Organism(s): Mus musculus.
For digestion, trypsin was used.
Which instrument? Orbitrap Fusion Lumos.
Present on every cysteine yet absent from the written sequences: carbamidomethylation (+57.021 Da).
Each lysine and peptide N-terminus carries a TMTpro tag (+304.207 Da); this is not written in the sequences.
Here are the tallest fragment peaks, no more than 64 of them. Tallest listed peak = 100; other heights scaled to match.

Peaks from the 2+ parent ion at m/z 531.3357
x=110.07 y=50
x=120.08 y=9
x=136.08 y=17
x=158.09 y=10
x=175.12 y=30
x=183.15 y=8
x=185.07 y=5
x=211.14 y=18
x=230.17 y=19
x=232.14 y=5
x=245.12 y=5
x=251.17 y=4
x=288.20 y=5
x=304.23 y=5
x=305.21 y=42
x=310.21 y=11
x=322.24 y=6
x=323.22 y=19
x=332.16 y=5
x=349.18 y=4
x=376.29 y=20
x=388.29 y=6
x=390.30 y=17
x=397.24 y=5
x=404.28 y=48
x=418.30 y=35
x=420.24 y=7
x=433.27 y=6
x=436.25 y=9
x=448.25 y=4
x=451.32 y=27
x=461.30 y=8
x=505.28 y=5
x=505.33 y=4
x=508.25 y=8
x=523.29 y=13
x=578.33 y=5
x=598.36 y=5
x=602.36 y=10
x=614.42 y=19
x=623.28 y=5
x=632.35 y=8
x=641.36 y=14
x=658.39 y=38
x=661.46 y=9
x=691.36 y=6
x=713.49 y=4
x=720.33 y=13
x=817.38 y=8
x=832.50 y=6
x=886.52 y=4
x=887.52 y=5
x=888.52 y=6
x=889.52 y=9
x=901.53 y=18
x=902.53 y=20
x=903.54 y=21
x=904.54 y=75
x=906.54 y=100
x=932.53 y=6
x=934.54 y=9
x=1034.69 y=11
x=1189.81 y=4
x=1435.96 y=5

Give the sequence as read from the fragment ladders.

Since the precursor at m/z 531.3357 has charge 2+, its neutral mass is 1060.657 Da.

We read the y series from the C-terminus, starting from water plus a proton (19.018):
y1 175.12: +156.10 = R
y3 349.18: +174.06 = possibly S + S
y4 448.25: +99.07 = V
y6 658.39: +210.14 = a gap that may be L/I + P (this step gives no order)
MH+ minus the last y ion: 403.27 = V with the terminal +304.21

b series | from N-terminus | start H+ (1.007):
b1 404.28: +403.27 = V with the terminal +304.21
b3 614.42: +210.14 = a gap that may be L/I + P (this step gives no order)
b4 713.49: +99.07 = V
Last b ion to MH+ minus water: 330.16 = a gap (residues unknown)

These singly charged ions give only part of the sequence: V(210.14 Da)V(174.06 Da)R.

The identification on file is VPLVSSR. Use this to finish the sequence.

The gap of 210.14 is PL, calculated 210.137.
The gap of 174.06 is SS, calculated 174.064.
Total: 1060.657 Da calculated, 1060.657 Da from the precursor.

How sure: 0.85
Annotated peaks:
404.28 → b1
305.21 → cleaved tag
658.39 → y6
175.12 → y1
376.29 → a1
614.42 → b3
641.36 → y6-NH3
310.21 → int(PLV)
158.09 → y1-NH3
332.16 → y3-NH3
245.12 → y2-NH3
397.24 → int(PLVS)
349.18 → y3
713.49 → b4
448.25 → y4
Probably mixed in: MSHLPPDFEGR (3+, m/z 530.61): y2 232.14, y4 508.25, b2 523.29, y5 623.28, y6 720.33, y7 817.38